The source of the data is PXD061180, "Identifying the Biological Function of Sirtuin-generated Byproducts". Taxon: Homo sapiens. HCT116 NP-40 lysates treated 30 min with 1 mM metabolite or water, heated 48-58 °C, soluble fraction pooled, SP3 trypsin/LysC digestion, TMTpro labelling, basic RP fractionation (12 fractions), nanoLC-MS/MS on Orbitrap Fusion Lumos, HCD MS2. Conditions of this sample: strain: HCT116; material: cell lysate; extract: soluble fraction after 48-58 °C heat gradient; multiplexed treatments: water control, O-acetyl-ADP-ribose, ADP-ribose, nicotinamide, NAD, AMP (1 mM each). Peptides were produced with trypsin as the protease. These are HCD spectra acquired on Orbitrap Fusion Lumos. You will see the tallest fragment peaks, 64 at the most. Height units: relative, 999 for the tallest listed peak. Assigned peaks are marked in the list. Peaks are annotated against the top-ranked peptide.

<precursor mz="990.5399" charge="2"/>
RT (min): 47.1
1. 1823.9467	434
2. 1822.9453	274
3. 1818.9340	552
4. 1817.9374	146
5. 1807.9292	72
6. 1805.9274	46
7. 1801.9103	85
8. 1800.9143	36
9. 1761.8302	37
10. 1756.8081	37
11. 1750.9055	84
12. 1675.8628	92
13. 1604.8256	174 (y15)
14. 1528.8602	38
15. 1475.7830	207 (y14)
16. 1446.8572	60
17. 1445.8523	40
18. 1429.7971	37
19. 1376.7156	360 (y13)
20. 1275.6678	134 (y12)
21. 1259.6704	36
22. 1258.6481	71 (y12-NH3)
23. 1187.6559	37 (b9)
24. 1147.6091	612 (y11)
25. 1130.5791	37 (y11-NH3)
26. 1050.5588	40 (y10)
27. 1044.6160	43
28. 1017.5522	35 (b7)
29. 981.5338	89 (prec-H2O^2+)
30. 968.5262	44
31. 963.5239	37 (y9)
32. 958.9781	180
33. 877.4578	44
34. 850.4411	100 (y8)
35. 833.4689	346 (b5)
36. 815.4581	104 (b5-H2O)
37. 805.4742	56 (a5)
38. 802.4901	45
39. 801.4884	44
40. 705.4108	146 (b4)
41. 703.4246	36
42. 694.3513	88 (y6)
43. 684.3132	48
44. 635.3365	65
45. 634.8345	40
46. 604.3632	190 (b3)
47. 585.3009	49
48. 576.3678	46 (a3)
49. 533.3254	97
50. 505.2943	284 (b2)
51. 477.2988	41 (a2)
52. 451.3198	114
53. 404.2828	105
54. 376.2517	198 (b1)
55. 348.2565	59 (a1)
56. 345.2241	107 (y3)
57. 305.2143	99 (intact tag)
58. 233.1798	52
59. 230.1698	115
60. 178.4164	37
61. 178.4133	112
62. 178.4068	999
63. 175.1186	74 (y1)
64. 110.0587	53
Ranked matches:
1) [TMTpro]-AEVTQPSLGVGYELGR (99%)
Modifications: a TMTpro tag on the N-terminus
Theoretical neutral mass: 1979.0648 Da
Explained intensity: 46%
Cleavages seen: 12 of 15
Peptide ends: one end was not made by the enzyme